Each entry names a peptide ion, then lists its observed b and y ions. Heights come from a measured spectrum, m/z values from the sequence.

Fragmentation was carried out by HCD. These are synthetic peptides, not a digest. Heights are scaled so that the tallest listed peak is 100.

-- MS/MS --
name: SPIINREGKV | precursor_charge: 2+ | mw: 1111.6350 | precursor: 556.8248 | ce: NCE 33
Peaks
1025.610 4.00 "y(9)"
995.563 3.00 "b(9)"
928.557 54.98 "y(8)"
867.468 7.00 "b(8)"
815.473 100.00 "y(7)"
810.447 7.00 "b(7)"
702.389 56.98 "y(6)"
681.404 4.00 "b(6)"
588.346 5.00 "y(5)"
525.303 1.00 "b(5)"
513.309 43.99 "y(9)++"
498.285 11.00 "b(9)++"
464.782 10.00 "y(8)++"
432.245 2.00 "y(4)"
411.260 5.00 "b(4)"
408.240 3.00 "y(7)++"
303.203 5.00 "y(3)"
298.176 34.01 "b(3)"
246.181 4.00 "y(2)"
185.092 39.99 "b(2)"
118.086 1.00 "y(1)"

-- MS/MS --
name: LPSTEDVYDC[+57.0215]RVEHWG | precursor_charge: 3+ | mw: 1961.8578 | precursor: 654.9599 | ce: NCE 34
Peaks
1435.606 13.40 "y(11)"
1320.579 12.37 "y(10)"
1221.511 58.74 "y(9)"
1058.447 47.41 "y(8)"
943.420 52.59 "y(7)"
925.394 37.11 "y(15)++"
876.868 100.00 "y(14)++"
833.352 46.39 "y(13)++"
782.828 22.68 "y(12)++"
718.307 50.54 "y(11)++"
660.793 26.81 "y(10)++"
611.259 27.83 "y(9)++"
472.214 70.12 "y(7)++"
399.178 52.59 "y(3)"
298.176 11.34 "b(3)"
262.119 65.97 "y(2)"
211.144 47.41 "b(2)"

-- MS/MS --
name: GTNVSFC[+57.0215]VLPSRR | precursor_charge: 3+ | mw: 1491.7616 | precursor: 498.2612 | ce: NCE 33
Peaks
727.457 3.00 "y(6)"
667.854 54.00 "y(11)++"
659.832 10.00 "b(12)++"
628.389 3.00 "y(5)"
610.832 32.01 "y(10)++"
561.298 100.00 "y(9)++"
517.782 31.01 "y(8)++"
515.305 11.00 "y(4)"
444.248 13.00 "y(7)++"
364.232 3.00 "y(6)++"
314.698 3.00 "y(5)++"
273.119 6.00 "b(3)"
258.156 3.00 "y(4)++"
175.119 9.00 "y(1)"
159.076 8.00 "b(2)"

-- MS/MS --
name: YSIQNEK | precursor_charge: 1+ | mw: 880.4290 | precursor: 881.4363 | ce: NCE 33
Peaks
735.331 12.00 "b(6)"
718.373 26.00 "y(6)"
631.341 45.00 "y(5)"
606.288 17.00 "b(5)"
518.257 56.98 "y(4)"
492.245 24.00 "b(4)"
390.198 100.00 "y(3)"
364.187 9.00 "b(3)"
276.155 21.00 "y(2)"
251.103 48.00 "b(2)"
147.113 20.00 "y(1)"

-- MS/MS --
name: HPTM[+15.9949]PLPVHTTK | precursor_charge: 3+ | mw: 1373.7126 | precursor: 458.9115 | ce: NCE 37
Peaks
892.525 3.00 "y(8)"
682.388 40.99 "y(6)"
585.336 5.00 "y(5)"
486.267 20.00 "y(4)"
483.202 100.00 "b(4)"
349.208 9.00 "y(3)"
341.698 1.00 "y(6)++"
336.167 16.00 "b(3)"
248.160 3.00 "y(2)"
242.105 14.00 "b(4)++"
235.119 41.99 "b(2)"
147.113 5.00 "y(1)"

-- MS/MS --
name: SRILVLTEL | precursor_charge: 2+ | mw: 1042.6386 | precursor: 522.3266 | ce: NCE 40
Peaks
912.551 27.00 "b(8)"
783.509 23.00 "b(7)"
682.461 56.98 "b(6)"
569.377 100.00 "b(5)"
470.309 39.99 "b(4)"
392.258 2.00 "b(7)++"
362.192 4.00 "y(3)"
357.224 9.00 "b(3)"
261.145 5.00 "y(2)"
244.140 17.00 "b(2)"
132.102 41.99 "y(1)"

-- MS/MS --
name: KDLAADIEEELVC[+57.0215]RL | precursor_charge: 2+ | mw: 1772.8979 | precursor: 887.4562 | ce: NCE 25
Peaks
1530.783 7.00 "y(13)"
1417.699 16.00 "y(12)"
1346.662 38.99 "y(11)"
1326.679 15.00 "b(12)"
1275.625 52.98 "y(10)"
1227.610 15.00 "b(11)"
1160.598 73.00 "y(9)"
1114.526 15.00 "b(10)"
1047.514 77.00 "y(8)"
985.484 20.00 "b(9)"
918.471 42.99 "y(7)"
856.441 37.01 "b(8)"
823.409 8.00 "y(14)++"
821.909 75.00 "b(14)++"
789.429 37.01 "y(6)"
765.895 9.00 "y(13)++"
727.398 56.01 "b(7)"
660.386 36.01 "y(5)"
614.314 100.00 "b(6)"
547.302 41.99 "y(4)"
499.287 60.01 "b(5)"
448.234 49.00 "y(3)"
428.250 43.99 "b(4)"
357.213 38.99 "b(3)"
288.203 21.00 "y(2)"
244.129 42.99 "b(2)"

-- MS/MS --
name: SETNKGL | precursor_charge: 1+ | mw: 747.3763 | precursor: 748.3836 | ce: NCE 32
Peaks
617.289 56.01 "b(6)"
560.267 16.00 "b(5)"
532.309 37.01 "y(5)"
432.173 24.00 "b(4)"
431.261 37.99 "y(4)"
318.130 38.99 "b(3)"
317.218 100.00 "y(3)"
217.082 64.01 "b(2)"

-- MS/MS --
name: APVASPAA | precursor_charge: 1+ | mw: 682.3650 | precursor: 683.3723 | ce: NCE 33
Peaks
612.335 6.00 "y(7)"
594.325 8.00 "b(7)"
523.287 5.00 "b(6)"
426.235 56.98 "b(5)"
416.214 5.00 "y(5)"
345.177 33.01 "y(4)"
339.203 40.99 "b(4)"
268.166 54.00 "b(3)"
258.145 100.00 "y(3)"
169.097 48.00 "b(2)"
161.092 5.00 "y(2)"

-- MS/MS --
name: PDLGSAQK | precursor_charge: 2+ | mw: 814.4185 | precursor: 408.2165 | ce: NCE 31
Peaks
718.373 100.00 "y(7)"
603.346 56.98 "y(6)"
541.262 2.00 "b(6)"
490.262 50.98 "y(5)"
470.225 3.00 "b(5)"
433.241 14.00 "y(4)"
383.193 7.00 "b(4)"
346.208 20.00 "y(3)"
326.171 8.00 "b(3)"
275.171 23.00 "y(2)"
213.087 87.01 "b(2)"
147.113 36.01 "y(1)"

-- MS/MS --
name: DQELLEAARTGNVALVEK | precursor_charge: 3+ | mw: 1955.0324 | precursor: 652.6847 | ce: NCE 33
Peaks
930.525 3.00 "y(9)"
856.981 93.02 "y(16)++"
829.478 2.00 "y(8)"
799.383 3.00 "b(7)"
792.459 77.98 "y(15)++"
735.917 100.00 "y(14)++"
679.375 83.01 "y(13)++"
614.854 38.99 "y(12)++"
579.336 15.00 "y(11)++"
559.345 8.00 "y(5)"
543.817 3.00 "y(10)++"
488.308 13.00 "y(4)"
486.219 10.00 "b(4)"
375.224 27.00 "y(3)"
373.135 64.01 "b(3)"
276.155 38.99 "y(2)"
244.093 89.01 "b(2)"
147.113 27.00 "y(1)"

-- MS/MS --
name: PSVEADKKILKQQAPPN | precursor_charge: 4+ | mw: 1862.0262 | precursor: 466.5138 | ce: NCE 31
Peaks
855.457 1.00 "b(8)"
817.467 2.00 "b(15)++"
768.941 20.00 "b(14)++"
733.422 3.00 "b(13)++"
727.362 3.00 "b(7)"
725.922 7.00 "y(13)++"
690.404 1.00 "y(12)++"
669.393 2.00 "b(12)++"
605.364 4.00 "b(11)++"
599.267 17.00 "b(6)"
577.665 6.00 "b(16)+++"
560.321 1.00 "y(15)+++"
545.314 83.01 "b(15)+++"
541.316 16.00 "b(10)++"
512.963 100.00 "b(14)+++"
489.284 7.00 "b(13)+++"
484.774 10.00 "b(9)++"
484.240 4.00 "b(5)"
460.605 2.00 "y(12)+++"
446.598 4.00 "b(12)+++"
428.232 10.00 "b(8)++"
413.203 13.00 "b(4)"
327.166 28.00 "y(3)"
284.160 7.00 "b(3)"
230.114 45.00 "y(2)"
185.092 21.00 "b(2)"
133.061 18.99 "y(1)"